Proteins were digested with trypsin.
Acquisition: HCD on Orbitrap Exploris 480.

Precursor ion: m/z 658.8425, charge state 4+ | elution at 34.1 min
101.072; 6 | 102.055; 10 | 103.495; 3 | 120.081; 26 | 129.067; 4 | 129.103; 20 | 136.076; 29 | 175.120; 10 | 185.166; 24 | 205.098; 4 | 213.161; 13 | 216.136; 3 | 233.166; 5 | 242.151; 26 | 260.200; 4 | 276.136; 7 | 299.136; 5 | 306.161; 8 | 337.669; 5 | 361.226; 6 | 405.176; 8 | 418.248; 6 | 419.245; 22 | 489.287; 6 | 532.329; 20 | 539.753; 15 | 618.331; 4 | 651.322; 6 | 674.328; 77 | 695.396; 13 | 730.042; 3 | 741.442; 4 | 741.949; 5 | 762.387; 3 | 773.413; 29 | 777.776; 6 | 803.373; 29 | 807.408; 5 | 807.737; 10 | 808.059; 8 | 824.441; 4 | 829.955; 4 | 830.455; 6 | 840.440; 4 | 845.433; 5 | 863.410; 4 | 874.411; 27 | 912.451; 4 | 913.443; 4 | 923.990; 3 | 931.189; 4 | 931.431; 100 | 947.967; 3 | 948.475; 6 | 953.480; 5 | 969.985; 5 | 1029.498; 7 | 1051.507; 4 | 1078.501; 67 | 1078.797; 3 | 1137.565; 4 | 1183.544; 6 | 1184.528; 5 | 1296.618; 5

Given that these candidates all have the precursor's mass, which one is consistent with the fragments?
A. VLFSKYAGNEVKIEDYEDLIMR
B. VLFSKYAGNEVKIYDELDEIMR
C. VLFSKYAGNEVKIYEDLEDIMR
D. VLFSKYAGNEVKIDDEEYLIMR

D (VLFSKYAGNEVKIDDEEYLIMR). Matched b and y fragment ions: 12 for A, 11 for B, 11 for C and 16 for D.

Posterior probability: 0.99
Assigned peaks: E immonium 102.055, F immonium 120.081, Y immonium 136.076, y1 175.120, a2 185.166, b2 213.161, y2 306.161, y3 419.245, y4 532.329, y5 695.396, y12 2+ 762.387, y20 3+ 807.408, y20 3+ M+1 807.737, y6 824.441, b15 2+ 840.440, y15 2+ 912.451, y16 2+ 947.967, y16 2+ M+1 948.475, y7 953.480, y17 2+ 1029.498, y9 1183.544, y10 1296.618